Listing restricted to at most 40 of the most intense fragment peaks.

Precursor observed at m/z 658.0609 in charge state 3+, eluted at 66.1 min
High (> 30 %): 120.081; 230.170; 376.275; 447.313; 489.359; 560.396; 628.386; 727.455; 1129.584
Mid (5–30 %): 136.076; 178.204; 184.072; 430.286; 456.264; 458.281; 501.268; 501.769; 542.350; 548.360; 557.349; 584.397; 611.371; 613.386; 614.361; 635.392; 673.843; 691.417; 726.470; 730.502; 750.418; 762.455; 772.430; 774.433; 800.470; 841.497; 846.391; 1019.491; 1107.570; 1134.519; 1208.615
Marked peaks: y1 +K(+229.16) = 376.275, y2 +I = 489.359, y3 +A = 560.396, y5 +AV = 730.502, b2 +(+229.16)-ID = 458.281, b3 +V = 557.349, b4 +A = 628.386, b5 +V = 727.455, b6 +N = 841.497, b9 +C(+57.02)AG = 1129.584, a2 = 430.286, tag ion = 230.170
Possible sequences:
* (+229.16)-IDVAVNC(+57.02)AGIAVAIK(+229.16) (0.99)
Modified residues: a TMT 6/10/11-plex tag on the N-terminus, carbamidomethylation on C7 and a TMT 6/10/11-plex tag on K15 | Formula: C82[13C]8H156N20[15N]2O24S | Explained intensity: 50% | Bond coverage: 10 of 14 | Source protein: 3-hydroxyacyl-CoA dehydrogenase type-2 (Hsd17b10, O08756) | Residues: 85-99 | Protein's organism: Mus musculus | Measured neutral mass: 1971.161 Da | Residues the ladder does not order: I1-D2, C7-G9, A11-V12

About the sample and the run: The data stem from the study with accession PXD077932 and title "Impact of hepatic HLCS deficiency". This sample is of Mus musculus origin. The sample: run type: fraction series; material: liver; genotype: Hlcs floxed; time: 24 h fasted; tmt mix: eGFP-injected control and iCre-injected Hlcs liver knockout; fraction: 11. Protein digestion was performed with trypsin. Acquisition details: instrument Orbitrap Fusion Lumos, fragmentation HCD.